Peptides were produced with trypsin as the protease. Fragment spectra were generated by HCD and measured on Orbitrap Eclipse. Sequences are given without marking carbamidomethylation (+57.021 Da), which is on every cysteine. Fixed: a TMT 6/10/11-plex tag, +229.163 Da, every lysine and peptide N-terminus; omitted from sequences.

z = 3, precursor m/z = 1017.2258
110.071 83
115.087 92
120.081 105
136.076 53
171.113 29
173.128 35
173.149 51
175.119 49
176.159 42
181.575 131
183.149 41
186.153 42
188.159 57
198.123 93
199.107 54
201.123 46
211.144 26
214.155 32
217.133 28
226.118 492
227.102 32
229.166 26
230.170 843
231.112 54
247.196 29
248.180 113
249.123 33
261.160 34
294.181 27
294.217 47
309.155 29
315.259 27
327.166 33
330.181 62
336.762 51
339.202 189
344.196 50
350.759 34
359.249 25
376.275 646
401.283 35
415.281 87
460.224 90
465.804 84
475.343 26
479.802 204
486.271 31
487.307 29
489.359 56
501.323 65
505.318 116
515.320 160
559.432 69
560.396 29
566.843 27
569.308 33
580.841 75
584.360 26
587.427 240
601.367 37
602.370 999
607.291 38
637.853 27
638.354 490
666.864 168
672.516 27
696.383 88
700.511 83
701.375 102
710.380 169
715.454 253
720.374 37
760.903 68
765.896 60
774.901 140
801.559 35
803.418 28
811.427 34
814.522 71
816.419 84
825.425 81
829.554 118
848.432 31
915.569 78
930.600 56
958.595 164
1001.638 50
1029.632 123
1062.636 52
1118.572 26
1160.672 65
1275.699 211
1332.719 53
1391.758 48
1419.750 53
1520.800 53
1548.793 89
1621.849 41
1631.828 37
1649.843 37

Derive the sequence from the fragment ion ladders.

For precursor m/z 1017.2258 and charge 3+: neutral mass 3048.656 Da.

y-ion series, C-terminus onward, starting at 19.018 (water plus a proton):
y1 376.275: +357.257 = K(+229.16)
y2 505.318: +129.043 = E
y3 602.370: +97.052 = P
y4 715.454: +113.084 = L/I
y5 814.522: +99.068 = V
y6 915.569: +101.047 = T
y7 1062.636: +147.067 = F
The last y ion falls 1987.03 short of MH+, which corresponds to residues left unassigned

b ladder from the N-terminus, baseline proton = 1.007:
b1 587.427: +586.420 = K(+229.16) with the terminal +229.16
b2 700.511: +113.084 = L/I
b3 829.554: +129.043 = E
b4 958.595: +129.041 = E
b5 1029.632: +71.037 = A
b6 1160.672: +131.040 = M
b7 1275.699: +115.027 = D
b8 1332.719: +57.020 = G
b9 1419.750: +87.031 = S
b10 1548.793: +129.043 = E
b11 1649.843: +101.050 = T

Given the precursor mass, the b ion at 1649.843 and the y ion at 1062.636 break bonds that are 338.19 apart: residues left unassigned

That gives KLEEAMDGSET[gap 338.19]FTVLPEK; these steps do not settle the rest. Any L could be I.

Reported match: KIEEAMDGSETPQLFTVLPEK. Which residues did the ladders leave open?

PQL weighs 338.195, for the gap of 338.19.
Calculated mass 3048.666 Da; observed 3048.656 Da.

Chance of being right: 0.99
Ions assigned:
| m/z | ion |
|---|---|
| 120.081 | imm. F |
| 171.113 | internal TP-CO |
| 173.128 | internal TV-CO |
| 183.149 | internal LP-CO |
| 198.123 | internal PQ-CO |
| 199.107 | internal TP |
| 201.123 | internal TV |
| 211.144 | internal LP |
| 226.118 | internal PQ |
| 227.102 | internal PE |
| 230.170 | intact tag |
| 231.112 | internal FT-H2O |
| 249.123 | internal FT |
| 261.160 | internal LF |
| 294.217 | b_1 2+ |
| 309.155 | internal TPQ-H2O |
| 327.166 | internal TPQ |
| 339.202 | internal PQL |
| 350.759 | b_2 2+ |
| 359.249 | y_1-NH3 |
| 376.275 | y_1 |
| 415.281 | b_3 2+ |
| 479.802 | b_4 2+ |
| 486.271 | internal PQLF |
| 487.307 | y_2-H2O |
| 505.318 | y_2 |
| 515.320 | b_5 2+ |
| 559.432 | a_1 |
| 580.841 | b_6 2+ |
| 584.360 | y_3-H2O |
| 587.427 | b_1 |
| 602.370 | y_3 |
| 638.354 | b_7 2+ |
| 666.864 | b_8 2+ |
| 672.516 | a_2 |
| 700.511 | b_2 |
| 701.375 | b_9-H2O 2+ |
| 710.380 | b_9 2+ |
| 715.454 | y_4 |
| 765.896 | b_10-H2O 2+ |
| 774.901 | b_10 2+ |
| 801.559 | a_3 |
| 814.522 | y_5 |
| 816.419 | b_11-H2O 2+ |
| 825.425 | b_11 2+ |
| 829.554 | b_3 |
| 915.569 | y_6 |
| 930.600 | a_4 |
| 958.595 | b_4 |
| 1001.638 | a_5 |
| 1029.632 | b_5 |
| 1062.636 | y_7 |
| 1118.572 | b_16 2+ |
| 1160.672 | b_6 |
| 1275.699 | b_7 |
| 1332.719 | b_8 |
| 1391.758 | a_9 |
| 1419.750 | b_9 |
| 1520.800 | a_10 |
| 1548.793 | b_10 |
| 1621.849 | a_11 |
| 1631.828 | b_11-H2O |
| 1649.843 | b_11 |